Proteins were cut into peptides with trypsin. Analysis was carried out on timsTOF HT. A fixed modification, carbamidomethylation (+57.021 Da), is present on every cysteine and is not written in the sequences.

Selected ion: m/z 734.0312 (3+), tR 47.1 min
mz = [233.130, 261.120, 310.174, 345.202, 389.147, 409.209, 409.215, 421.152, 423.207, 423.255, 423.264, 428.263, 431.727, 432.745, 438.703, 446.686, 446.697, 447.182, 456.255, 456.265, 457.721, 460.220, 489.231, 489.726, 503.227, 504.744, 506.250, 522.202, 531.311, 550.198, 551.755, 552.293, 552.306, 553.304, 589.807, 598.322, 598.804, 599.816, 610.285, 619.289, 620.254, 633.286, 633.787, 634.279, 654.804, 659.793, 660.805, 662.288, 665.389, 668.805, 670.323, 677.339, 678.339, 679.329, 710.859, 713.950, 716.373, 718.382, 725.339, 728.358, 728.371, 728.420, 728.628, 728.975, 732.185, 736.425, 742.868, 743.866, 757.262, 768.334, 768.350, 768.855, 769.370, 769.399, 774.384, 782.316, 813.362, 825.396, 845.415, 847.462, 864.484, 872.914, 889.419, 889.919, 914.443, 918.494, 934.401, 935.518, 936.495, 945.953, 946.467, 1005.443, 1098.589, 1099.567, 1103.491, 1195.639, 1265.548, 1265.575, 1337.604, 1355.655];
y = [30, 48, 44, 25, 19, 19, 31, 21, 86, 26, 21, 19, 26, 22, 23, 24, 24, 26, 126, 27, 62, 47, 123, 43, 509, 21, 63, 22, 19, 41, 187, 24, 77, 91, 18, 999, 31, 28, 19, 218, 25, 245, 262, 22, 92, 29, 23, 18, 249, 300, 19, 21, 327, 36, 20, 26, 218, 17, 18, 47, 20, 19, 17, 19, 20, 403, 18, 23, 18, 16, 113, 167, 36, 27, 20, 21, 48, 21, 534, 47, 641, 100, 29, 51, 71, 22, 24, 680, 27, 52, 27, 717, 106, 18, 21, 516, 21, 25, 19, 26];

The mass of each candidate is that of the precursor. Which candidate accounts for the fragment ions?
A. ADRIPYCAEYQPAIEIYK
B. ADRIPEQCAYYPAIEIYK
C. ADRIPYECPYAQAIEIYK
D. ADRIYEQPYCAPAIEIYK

(C)
Totals of matched b and y ions: 14 for A, 11 for B, 29 for C and 10 for D.

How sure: 99%
Peak identities: 310.17 y2, 421.15 internal CPY, 423.21 b7^2+, 423.26 y3, 428.26 a4, 432.75 y7^2+, 456.26 b4, 460.22 internal PYAQ, 503.23 b8^2+, 550.20 internal PYEC, 551.76 b9^2+, 552.31 y4, 553.30 b5, 589.81 y10-17^2+, 598.32 y10^2+, 633.29 b10^2+, 633.79 b10^2+ M+1, 659.79 b11-18^2+, 665.39 y5, 668.81 b11^2+, 678.34 y11^2+, 716.37 b6, 728.36 precursor-17^3+, 736.43 y6, 742.87 y12^2+, 768.35 b13^2+, 768.86 b13^2+ M+1, 845.42 b7, 847.46 y7-17, 864.48 y7, 872.91 y14^2+, 889.42 b15^2+, 889.92 b15^2+ M+1, 918.49 y8-17, 935.52 y8, 945.95 b16^2+, 1005.44 b8, 1098.59 y9, 1195.64 y10, 1265.58 b10, 1355.66 y11